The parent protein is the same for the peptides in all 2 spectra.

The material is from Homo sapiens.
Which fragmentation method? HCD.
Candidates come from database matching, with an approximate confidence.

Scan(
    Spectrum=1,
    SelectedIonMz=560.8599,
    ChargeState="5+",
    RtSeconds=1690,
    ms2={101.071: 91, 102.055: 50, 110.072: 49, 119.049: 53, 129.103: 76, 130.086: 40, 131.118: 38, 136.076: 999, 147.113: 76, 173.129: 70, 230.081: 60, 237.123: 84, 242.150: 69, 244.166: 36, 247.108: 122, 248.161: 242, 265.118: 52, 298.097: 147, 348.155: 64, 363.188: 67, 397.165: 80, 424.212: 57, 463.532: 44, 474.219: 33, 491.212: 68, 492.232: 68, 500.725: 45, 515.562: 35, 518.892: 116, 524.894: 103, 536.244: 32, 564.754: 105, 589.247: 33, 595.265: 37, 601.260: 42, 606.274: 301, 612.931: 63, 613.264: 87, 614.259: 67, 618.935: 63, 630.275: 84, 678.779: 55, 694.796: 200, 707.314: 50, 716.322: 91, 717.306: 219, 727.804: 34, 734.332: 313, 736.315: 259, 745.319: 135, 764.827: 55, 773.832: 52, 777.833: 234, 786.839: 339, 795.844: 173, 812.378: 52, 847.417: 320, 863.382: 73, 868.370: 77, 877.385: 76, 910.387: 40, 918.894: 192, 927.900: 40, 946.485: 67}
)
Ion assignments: y1 +K (147.113), y2 +T (248.161), y3 +D (363.188), y4 +E (492.232), y5 +N (606.274), y6 +Q (734.332), y7 +L (847.417), y7^2 (424.212), y8 +V (946.485), b2 +C(+57.02)H (298.097), b3 +V (397.165), b7 (863.382), b8^2 +H (500.725), b9^2 +A (536.244), b10^2 +G (564.754), b11^2 +M (630.275), b12^2 +E (694.796), b12^3 (463.532), b13^2 +T (745.319), b14^2 +T (795.844), b16^2 +YT (927.900), b16^3 (618.935), y1-18 (129.103), y1-17 (130.086), y4-18 (474.219), y5-17 (589.247), y6-18 (716.322), y6-17 (717.306), b13-18^2 (736.315), b14-18^2 (786.839), b15-18^2 (868.370), b16-18^2 (918.894), int TY-28 (237.123), int LQ (242.150), int TY-18 (247.108), int TY (265.118), imm Q (101.071), imm E (102.055), imm H (110.072), imm Y (136.076)
Leading candidate: C(+57.02)HVTDHIHAGMETTYTVLQNEDTK
Estimated confidence: secure, 99%

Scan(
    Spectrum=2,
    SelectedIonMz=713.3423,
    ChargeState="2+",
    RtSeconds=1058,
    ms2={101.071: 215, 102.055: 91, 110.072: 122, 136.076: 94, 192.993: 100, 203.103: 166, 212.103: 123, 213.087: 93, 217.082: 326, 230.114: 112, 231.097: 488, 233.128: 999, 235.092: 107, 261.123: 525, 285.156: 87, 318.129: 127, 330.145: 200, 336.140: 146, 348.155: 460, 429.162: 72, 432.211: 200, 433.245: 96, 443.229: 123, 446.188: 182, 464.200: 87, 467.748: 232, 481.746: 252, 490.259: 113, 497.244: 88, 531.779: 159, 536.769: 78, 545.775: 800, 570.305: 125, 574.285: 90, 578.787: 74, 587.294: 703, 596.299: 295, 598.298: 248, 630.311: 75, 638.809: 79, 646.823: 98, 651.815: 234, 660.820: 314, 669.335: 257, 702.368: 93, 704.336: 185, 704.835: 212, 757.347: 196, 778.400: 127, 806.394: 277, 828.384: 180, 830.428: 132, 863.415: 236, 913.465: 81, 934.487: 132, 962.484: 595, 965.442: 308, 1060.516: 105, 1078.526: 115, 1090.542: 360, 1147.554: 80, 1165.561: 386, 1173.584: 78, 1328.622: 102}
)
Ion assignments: y2 +ES (235.092), y3 +T (336.140), y4 +Q (464.200), y7 +HGV (757.347), y8 +A (828.384), y9 +H (965.442), y10 +I (1078.526), y11 +S (1165.561), y12 +Y (1328.622), b2 +PY (261.123), b3 +S (348.155), b5 +IH (598.298), b6 +A (669.335), b7 +H (806.394), b8 +G (863.415), b8^2 (432.211), b9 +V (962.484), b9^2 (481.746), b10 +Q (1090.542), b10^2 (545.775), b11^2 +T (596.299), b12^2 +E (660.820), y2-18 (217.082), y3-18 (318.129), y4-18 (446.188), y10-18 (1060.516), y11-18 (1147.554), b3-18 (330.145), b4-18 (443.229), b10-18^2 (536.769), b11-18 (1173.584), b11-18^2 (587.294), b12-18^2 (651.815), a2 (233.128), a5 (570.305), a7 (778.400), a9 (934.487), parent-18^2 (704.336), parent-17^2 (704.835), int TE-28 (203.103), int QT-18 (212.103), int TE-18 (213.087), int QT (230.114), int TE (231.097), int GVQ (285.156), imm Q (101.071), imm E (102.055), imm H (110.072), imm Y (136.076)
Leading candidate: PYSIHAHGVQTES
Estimated confidence: secure, 99%

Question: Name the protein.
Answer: Ceruloplasmin (CP, P00450).

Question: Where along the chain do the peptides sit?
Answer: PYSIHAHGVQTES (831-843), CHVTDHIHAGMETTYTVLQNEDTK (1040-1063).

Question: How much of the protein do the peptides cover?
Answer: 37 of 1065 residues; coverage 3%.